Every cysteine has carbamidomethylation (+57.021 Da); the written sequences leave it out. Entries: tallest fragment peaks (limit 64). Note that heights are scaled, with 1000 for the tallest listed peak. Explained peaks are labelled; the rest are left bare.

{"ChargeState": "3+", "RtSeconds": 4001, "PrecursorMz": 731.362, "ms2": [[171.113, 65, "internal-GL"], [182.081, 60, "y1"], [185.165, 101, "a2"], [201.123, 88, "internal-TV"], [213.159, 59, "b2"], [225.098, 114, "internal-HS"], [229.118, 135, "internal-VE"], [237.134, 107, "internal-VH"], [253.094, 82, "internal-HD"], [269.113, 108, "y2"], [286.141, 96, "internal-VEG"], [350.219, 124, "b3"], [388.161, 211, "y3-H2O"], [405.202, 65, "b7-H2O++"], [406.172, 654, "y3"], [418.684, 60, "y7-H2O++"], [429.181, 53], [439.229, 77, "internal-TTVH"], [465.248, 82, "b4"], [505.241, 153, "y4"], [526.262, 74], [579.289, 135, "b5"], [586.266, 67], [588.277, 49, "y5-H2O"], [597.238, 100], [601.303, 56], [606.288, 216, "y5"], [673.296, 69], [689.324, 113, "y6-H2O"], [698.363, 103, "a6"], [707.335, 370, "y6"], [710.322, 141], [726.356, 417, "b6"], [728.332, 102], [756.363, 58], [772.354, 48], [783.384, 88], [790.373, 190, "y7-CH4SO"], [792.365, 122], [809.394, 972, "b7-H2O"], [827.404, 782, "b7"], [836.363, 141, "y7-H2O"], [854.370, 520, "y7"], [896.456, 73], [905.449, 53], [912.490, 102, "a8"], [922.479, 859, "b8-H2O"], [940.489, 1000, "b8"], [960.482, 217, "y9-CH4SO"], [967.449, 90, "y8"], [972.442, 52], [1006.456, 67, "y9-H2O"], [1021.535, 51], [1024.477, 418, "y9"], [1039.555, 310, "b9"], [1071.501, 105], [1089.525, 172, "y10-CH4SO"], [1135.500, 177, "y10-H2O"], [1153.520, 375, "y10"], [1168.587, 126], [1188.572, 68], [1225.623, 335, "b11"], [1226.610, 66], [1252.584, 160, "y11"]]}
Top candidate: VIHDNFTIVEGLM[Oxidation]TTVHSY, near certain, 99%
PTMs: oxidation on M13
Formula: C98H150N24O31S
Explained intensity: 87%
Backbone bonds with an ion: 17 of 18
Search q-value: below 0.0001
From protein: Glyceraldehyde-3-phosphate dehydrogenase (GPD, Q8WZN0)
Residues: 162-180
Taxon: Sordaria macrospora
Peptide ends: one end was not made by the enzyme
Order taken from the database: V1-I2

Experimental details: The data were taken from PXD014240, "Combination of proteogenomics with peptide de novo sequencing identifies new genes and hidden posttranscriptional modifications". Source species: Sordaria macrospora. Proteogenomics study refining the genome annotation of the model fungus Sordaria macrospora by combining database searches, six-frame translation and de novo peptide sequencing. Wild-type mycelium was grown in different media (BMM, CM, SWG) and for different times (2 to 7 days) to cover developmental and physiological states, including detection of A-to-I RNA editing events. The sample: strain: R19027 (wild type); genotype: wild type; genome: PRJNA391581; material: mycelium; time: 7 days; medium: BMM liquid medium; method: trypsin digestion, pH 8. The proteins had been digested by trypsin.